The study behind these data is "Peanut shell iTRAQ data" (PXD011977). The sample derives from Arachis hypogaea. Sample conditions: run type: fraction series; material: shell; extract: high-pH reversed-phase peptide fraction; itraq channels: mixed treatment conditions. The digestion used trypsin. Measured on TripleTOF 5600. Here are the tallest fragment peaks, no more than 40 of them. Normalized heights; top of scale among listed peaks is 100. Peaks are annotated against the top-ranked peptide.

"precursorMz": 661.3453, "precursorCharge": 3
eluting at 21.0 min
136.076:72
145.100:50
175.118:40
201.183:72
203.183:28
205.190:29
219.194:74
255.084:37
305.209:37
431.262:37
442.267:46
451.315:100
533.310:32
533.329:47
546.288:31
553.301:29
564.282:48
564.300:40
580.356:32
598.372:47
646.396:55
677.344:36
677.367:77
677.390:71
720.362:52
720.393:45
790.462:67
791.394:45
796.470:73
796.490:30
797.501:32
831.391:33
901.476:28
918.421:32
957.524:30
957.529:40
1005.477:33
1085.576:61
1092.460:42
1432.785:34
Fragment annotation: 175.118 y1; 720.362 y8; 791.394 y9; 533.329 b2; 646.396 b3; 305.209 intact tag
Candidate: [+304.2054]-LDLVSGSSQAGSSGGSLR
Assignment confidence: 90%
Modified residues: an iTRAQ 8-plex tag on the N-terminus; Elemental formula: C74[13C]7H140N25[15N]O31; Mass error: -12.2 ppm; Share of listed intensity explained: 15%; Cleavages seen: 5 of 17; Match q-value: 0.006; Precursor neutral mass: 1981.014 Da; Residues whose order the peaks leave open: L1-D2, V4-Q9, G11-L17